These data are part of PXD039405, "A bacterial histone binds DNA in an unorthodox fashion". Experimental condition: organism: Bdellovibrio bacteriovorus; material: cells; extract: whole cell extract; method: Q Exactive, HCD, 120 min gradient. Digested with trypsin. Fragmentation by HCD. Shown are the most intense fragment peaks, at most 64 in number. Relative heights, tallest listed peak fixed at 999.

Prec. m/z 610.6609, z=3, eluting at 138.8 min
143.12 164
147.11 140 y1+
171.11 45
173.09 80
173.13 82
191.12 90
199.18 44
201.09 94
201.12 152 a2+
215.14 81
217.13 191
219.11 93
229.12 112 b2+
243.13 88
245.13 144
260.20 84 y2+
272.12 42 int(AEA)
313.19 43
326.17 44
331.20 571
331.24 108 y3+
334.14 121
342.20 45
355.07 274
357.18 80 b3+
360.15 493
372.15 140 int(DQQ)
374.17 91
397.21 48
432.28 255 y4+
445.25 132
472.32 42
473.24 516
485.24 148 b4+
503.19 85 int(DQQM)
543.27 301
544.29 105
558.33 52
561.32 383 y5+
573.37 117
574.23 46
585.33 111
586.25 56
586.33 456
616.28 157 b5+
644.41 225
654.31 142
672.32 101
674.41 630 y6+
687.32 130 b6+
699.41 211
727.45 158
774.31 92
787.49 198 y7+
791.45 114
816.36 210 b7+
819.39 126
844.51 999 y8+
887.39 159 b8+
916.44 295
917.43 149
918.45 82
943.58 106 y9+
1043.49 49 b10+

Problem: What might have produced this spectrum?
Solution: IDQQMAEAVGILETALK
Chance of being right: 0.99
Close rivals: none found
Likely interfering peptide: FADILANMYM(ox)ATAILR, 3+, precursor 610.65. Ions: b2+ 219.11; b3+ 334.14; y4+ 472.32; y5+ 573.37; y6+ 644.41; y7+ 791.45